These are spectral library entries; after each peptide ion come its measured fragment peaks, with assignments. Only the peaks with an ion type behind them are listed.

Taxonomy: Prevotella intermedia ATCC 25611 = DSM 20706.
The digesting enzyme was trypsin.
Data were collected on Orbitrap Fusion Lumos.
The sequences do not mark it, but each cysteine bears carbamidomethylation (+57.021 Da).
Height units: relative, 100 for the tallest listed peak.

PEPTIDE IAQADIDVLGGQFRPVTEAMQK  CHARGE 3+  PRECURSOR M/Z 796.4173
* 120.081 [25.9] = Imm-F
* 129.102 [69.1] = y1-H2O+
* 130.086 [15.7] = y1-NH3+
* 147.113 [38.3] = y1+
* 157.133 [61.4] = a2+
* 185.128 [57.7] = b2+
* 200.103 [40.7] = int. AQ
* 201.123 [15.1] = int. VT
* 229.118 [17.5] = int. DI
* 257.161 [24.9] = y2-H2O+
* 258.145 [34.0] = y2-NH3+
* 275.172 [23.2] = y2+
* 313.188 [39.5] = b3+
* 315.130 [21.5] = int. QAD
* 344.146 [27.8] = int. DID
* 386.168 [13.8] = int. AQAD
* 406.212 [23.3] = y3+
* 415.183 [14.6] = int. ADID
* 443.215 [16.7] = int. DIDV
* 477.250 [23.7] = y4+
* 499.251 [16.4] = b5+
* 724.871 [60.7] = y13++
* 781.412 [60.5] = y14++
* 830.945 [45.8] = y15++
* 879.951 [12.6] = y16-NH3++
* 888.460 [100.0] = y16++
* 903.462 [17.2] = y8+
* 945.000 [32.7] = y17++
* 945.503 [44.9] = y17++ M+1
* 1002.516 [62.3] = y18++
* 1038.033 [85.5] = y19++
* 1093.552 [22.5] = y20-NH3++
* 1102.063 [15.4] = y20++
* 1137.582 [21.3] = y21++
* 1206.629 [14.4] = y10+
* 1391.716 [14.8] = y12+
* 1448.730 [50.6] = y13+
* 1561.819 [18.8] = y14+
* 1562.819 [22.1] = y14+ M+1
Reliability: confident, 99%